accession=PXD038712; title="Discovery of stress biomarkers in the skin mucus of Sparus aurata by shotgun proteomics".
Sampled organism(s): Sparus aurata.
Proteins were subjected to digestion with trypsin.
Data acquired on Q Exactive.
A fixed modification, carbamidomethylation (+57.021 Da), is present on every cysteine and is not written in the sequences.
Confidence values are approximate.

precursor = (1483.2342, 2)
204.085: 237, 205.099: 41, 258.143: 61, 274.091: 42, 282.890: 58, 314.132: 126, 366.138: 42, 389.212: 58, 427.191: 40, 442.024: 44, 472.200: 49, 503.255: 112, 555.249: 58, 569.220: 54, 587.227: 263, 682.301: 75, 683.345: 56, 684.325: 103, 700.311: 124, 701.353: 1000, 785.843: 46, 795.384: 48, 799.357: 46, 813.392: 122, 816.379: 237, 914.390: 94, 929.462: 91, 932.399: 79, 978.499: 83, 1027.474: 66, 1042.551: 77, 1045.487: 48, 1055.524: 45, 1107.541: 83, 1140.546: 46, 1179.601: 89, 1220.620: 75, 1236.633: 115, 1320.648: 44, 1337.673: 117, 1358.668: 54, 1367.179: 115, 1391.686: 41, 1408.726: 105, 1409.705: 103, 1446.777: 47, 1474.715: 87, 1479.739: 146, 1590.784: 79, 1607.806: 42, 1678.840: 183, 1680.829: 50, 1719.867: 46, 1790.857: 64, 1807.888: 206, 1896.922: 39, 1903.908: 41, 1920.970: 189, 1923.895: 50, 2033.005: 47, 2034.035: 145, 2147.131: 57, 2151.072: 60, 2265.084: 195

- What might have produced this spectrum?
  TMPTDSADLLLEAQAATGHIIDPTNNQK (99%)

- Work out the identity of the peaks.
  m/z 701.353: y6
m/z 587.227: int PTDSAD
m/z 816.379: y7
m/z 1807.888: y17
m/z 2265.084: b22
m/z 1920.970: y18
m/z 1678.840: y16
m/z 1479.739: y14
m/z 2034.035: y19
m/z 314.132: int PTD
m/z 1337.673: y12
m/z 1367.179: y26^2
m/z 1236.633: y11
m/z 503.255: y4
m/z 1408.726: y13
m/z 684.325: y6-NH3
m/z 914.390: b9-H2O
m/z 929.462: y8
m/z 1179.601: y10
m/z 1474.715: precursor-NH3^2
m/z 1590.784: y15-NH3
m/z 932.399: b9
m/z 1042.551: y9
m/z 1027.474: b10-H2O
m/z 1790.857: y17-NH3
m/z 258.143: y2-NH3
m/z 555.249: int PTNNQ
m/z 389.212: y3
m/z 2147.131: y20
m/z 683.345: y6-H2O
m/z 1923.895: b19
m/z 472.200: int PTDSA
m/z 1045.487: b10
m/z 1140.546: b11-H2O
m/z 799.357: y7-NH3
m/z 1320.648: y12-NH3
m/z 1607.806: y15
m/z 205.099: a2
m/z 1391.686: y13-NH3
m/z 427.191: int PTNN

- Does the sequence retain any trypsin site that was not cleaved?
  Missed sites: 0.

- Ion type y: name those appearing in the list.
  y3, y4, y6, y7, y8, y9, y10, y11, y12, y13, y14, y15, y16, y17, y18, y19, y20 and y26.

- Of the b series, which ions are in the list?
  b9, b10, b19 and b22.

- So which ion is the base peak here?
  The annotation at m/z 701.353 is y6, which stands for the last 6 residues (PTNNQK), charge 1+.